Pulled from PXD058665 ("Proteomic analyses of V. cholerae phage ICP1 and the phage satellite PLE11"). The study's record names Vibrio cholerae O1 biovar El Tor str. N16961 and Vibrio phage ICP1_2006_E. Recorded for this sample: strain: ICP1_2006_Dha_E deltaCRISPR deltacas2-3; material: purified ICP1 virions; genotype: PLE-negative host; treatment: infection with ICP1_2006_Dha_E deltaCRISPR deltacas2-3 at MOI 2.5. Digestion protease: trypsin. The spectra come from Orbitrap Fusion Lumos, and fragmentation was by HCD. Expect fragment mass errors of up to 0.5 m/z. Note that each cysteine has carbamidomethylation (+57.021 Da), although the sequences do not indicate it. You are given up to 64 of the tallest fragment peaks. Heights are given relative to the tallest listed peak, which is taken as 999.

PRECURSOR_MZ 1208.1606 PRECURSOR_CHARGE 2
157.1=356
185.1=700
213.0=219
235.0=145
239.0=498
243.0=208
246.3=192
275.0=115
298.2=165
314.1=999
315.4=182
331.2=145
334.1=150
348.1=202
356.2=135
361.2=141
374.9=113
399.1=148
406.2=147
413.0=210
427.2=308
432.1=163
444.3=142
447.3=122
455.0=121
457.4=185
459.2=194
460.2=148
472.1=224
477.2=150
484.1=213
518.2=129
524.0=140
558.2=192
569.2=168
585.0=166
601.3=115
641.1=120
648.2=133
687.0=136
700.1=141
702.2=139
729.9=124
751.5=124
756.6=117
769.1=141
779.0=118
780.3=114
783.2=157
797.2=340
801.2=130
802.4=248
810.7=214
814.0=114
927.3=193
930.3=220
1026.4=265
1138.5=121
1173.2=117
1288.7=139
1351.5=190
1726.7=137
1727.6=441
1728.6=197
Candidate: AIEIYVPDIGADEVEVTEILVK
Confidence: 90%
Molecular formula: C110H179N23O37 | Mass error: +9.7 ppm | Backbone bonds with an ion: 10 of 21 | Protein match: Acetyltransferase component of pyruvate dehydrogenase complex (VC_2413, Q9KPF5) | Location: 8-29 | Order not shown by the fragments: A1-I2, Y5-V6, P7-V14, V21-K22
Interpreted peaks:
157.1=356 a2
185.1=700 b2
213.0=219 n/a
235.0=145 n/a
239.0=498 n/a
243.0=208 n/a
246.3=192 y2
275.0=115 n/a
298.2=165 n/a
314.1=999 b3
315.4=182 n/a
331.2=145 n/a
334.1=150 n/a
348.1=202 n/a
356.2=135 n/a
361.2=141 n/a
374.9=113 n/a
399.1=148 a4
406.2=147 n/a
413.0=210 n/a
427.2=308 b4
432.1=163 n/a
444.3=142 n/a
447.3=122 n/a
455.0=121 n/a
457.4=185 n/a
459.2=194 n/a
460.2=148 n/a
472.1=224 y4
477.2=150 n/a
484.1=213 n/a
518.2=129 n/a
524.0=140 n/a
558.2=192 n/a
569.2=168 n/a
585.0=166 n/a
601.3=115 y5
641.1=120 n/a
648.2=133 n/a
687.0=136 n/a
700.1=141 n/a
702.2=139 y6
729.9=124 n/a
751.5=124 n/a
756.6=117 n/a
769.1=141 n/a
779.0=118 n/a
780.3=114 n/a
783.2=157 n/a
797.2=340 n/a
801.2=130 y7
802.4=248 n/a
810.7=214 n/a
814.0=114 n/a
927.3=193 n/a
930.3=220 y8
1026.4=265 n/a
1138.5=121 n/a
1173.2=117 n/a
1288.7=139 n/a
1351.5=190 n/a
1726.7=137 y16
1727.6=441 n/a
1728.6=197 n/a